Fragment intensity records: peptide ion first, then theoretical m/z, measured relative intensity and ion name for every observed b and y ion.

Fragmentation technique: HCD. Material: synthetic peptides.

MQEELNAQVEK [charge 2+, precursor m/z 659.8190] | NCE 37
147.113, 310 [y1]; 260.106, 1000 [b2]; 276.155, 360 [y2]; 375.224, 530 [y3];
389.149, 280 [b3]; 503.282, 310 [y4]; 518.192, 40 [b4]; 574.320, 500 [y5];
688.362, 580 [y6]; 801.446, 420 [y7]; 930.489, 320 [y8]; 1059.532, 600 [y9];
1187.590, 30 [y10]

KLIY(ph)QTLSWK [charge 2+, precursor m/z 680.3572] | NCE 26
147.113, 456 [y1]; 242.186, 291 [b2]; 333.192, 456 [y2]; 355.270, 266 [b3];
420.224, 671 [y3]; 533.308, 114 [y4]; 559.768, 266 [y8^2+]; 598.300, 139 [b4];
616.310, 544 [y9^2+]; 634.356, 215 [y5]; 726.359, 76 [b5]; 762.414, 165 [y6];
827.406, 76 [b6]; 940.490, 392 [b7]; 1005.444, 696 [y7]; 1027.522, 354 [b8];
1118.528, 1000 [y8]; 1213.602, 253 [b9]; 1231.612, 937 [y9]

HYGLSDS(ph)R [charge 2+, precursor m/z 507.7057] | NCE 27
175.119, 90 [y1]; 301.130, 1000 [b2]; 342.117, 70 [y2]; 358.151, 50 [b3];
471.235, 80 [b4]; 544.176, 20 [y4]; 673.294, 90 [b6]; 714.282, 270 [y6];
877.345, 160 [y7]

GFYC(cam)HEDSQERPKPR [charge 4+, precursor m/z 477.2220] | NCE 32
175.119, 50 [y1]; 205.097, 110 [b2]; 327.214, 40 [y5^2+]; 391.735, 30 [y6^2+];
455.764, 30 [y7^2+]; 460.232, 710 [y11^3+]; 497.319, 90 [y4]; 499.281, 360 [y8^2+];
513.576, 690 [y12^3+]; 556.794, 280 [y9^2+]; 567.930, 840 [y13^3+]; 616.953, 30 [y14^3+];
621.315, 610 [y10^2+]; 689.845, 1000 [y11^2+]; 769.860, 170 [y12^2+]

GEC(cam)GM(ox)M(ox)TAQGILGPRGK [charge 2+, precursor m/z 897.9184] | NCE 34
187.071, 90 [b2]; 204.134, 60 [y2]; 347.102, 70 [b3]; 404.123, 70 [b4];
457.288, 240 [y4]; 514.310, 1000 [y5]; 551.159, 60 [b5]; 622.843, 70 [y12^2+];
627.394, 640 [y6]; 740.478, 130 [y7]; 797.499, 810 [y8]; 804.886, 70 [y15^2+];
925.558, 580 [y9]; 996.595, 650 [y10]; 1097.643, 490 [y11]; 1244.678, 210 [y12]

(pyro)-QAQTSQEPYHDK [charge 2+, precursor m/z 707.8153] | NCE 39
147.113, 100 [y1]; 183.076, 370 [b2]; 262.140, 360 [y2]; 311.135, 1000 [b3];
399.199, 940 [y3]; 412.183, 260 [b4]; 499.215, 40 [b5]; 562.262, 170 [y4];
627.273, 10 [b6]; 659.315, 840 [y5]; 756.316, 20 [b7]; 788.357, 90 [y6];
916.416, 40 [y7]; 1003.448, 170 [y8]; 1104.496, 80 [y9]

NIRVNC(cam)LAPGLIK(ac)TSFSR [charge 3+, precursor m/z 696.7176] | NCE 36
175.119, 170 [y1]; 228.134, 40 [b2]; 262.151, 60 [y2]; 299.177, 30 [b5^2+];
379.192, 260 [b6^2+]; 384.235, 40 [b3]; 409.219, 60 [y3]; 440.748, 50 [y7^2+];
496.251, 170 [y4]; 574.327, 210 [y10^2+]; 597.299, 470 [y5]; 757.377, 530 [b6];
767.405, 570 [y6]; 870.461, 220 [b7]; 880.489, 390 [y7]; 941.499, 660 [b8];
993.573, 120 [y8]; 1050.594, 330 [y9]; 1095.573, 120 [b10]; 1147.647, 1000 [y10];
1208.657, 60 [b11]; 1218.684, 120 [y11]

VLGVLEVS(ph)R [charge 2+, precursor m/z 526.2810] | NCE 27
175.119, 190 [y1]; 213.160, 460 [b2]; 270.181, 370 [b3]; 369.250, 160 [b4];
476.747, 170 [y8^2+]; 482.334, 70 [b5]; 570.228, 80 [y4]; 683.312, 460 [y5];
782.381, 60 [y6]; 839.402, 1000 [y7]

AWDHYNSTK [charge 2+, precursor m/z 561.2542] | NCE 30
147.113, 320 [y1]; 248.160, 130 [y2]; 258.124, 410 [b2]; 335.193, 90 [y3];
373.151, 100 [b3]; 375.182, 260 [y6^2+]; 394.162, 10 [b6^2+]; 432.696, 370 [y7^2+];
449.235, 180 [y4]; 510.210, 120 [b4]; 525.736, 470 [y8^2+]; 612.299, 390 [y5];
673.273, 90 [b5]; 749.358, 460 [y6]; 787.316, 130 [b6]; 864.385, 1000 [y7];
874.348, 100 [b7]; 975.396, 60 [b8]; 1050.464, 30 [y8]

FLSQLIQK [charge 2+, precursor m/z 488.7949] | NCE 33
147.113, 100 [y1]; 261.160, 180 [b2]; 275.171, 220 [y2]; 348.192, 20 [b3];
388.255, 190 [y3]; 476.250, 10 [b4]; 501.340, 160 [y4]; 589.334, 20 [b5];
629.398, 60 [y5]; 716.430, 1000 [y6]; 829.514, 180 [y7]

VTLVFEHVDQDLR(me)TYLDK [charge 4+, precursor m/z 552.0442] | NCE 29
147.113, 110 [y1]; 201.123, 320 [b2]; 262.140, 60 [y2]; 314.207, 80 [b3];
461.771, 1000 [y7^2+]; 506.263, 90 [y12^3+]; 549.278, 30 [y13^3+]; 583.314, 110 [y9^2+];
598.300, 470 [y14^3+]; 631.323, 580 [y15^3+]; 640.828, 110 [y10^2+]; 669.018, 770 [y16^3+];
690.362, 190 [y11^2+]; 702.700, 490 [y17^3+]; 758.891, 350 [y12^2+]; 823.413, 200 [y13^2+];
896.947, 610 [y14^2+]; 922.536, 30 [y7]; 946.481, 270 [y15^2+]; 1165.621, 20 [y9];
1280.648, 40 [y10]

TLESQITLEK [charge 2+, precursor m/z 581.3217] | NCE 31
147.113, 50 [y1]; 215.139, 530 [b2]; 276.155, 70 [y2]; 344.182, 90 [b3];
389.239, 100 [y3]; 431.214, 10 [b4]; 490.287, 260 [y4]; 530.798, 10 [y9^2+];
559.272, 50 [b5]; 603.371, 140 [y5]; 672.356, 50 [b6]; 731.430, 80 [y6];
818.462, 470 [y7]; 947.504, 1000 [y8]; 1060.589, 30 [y9]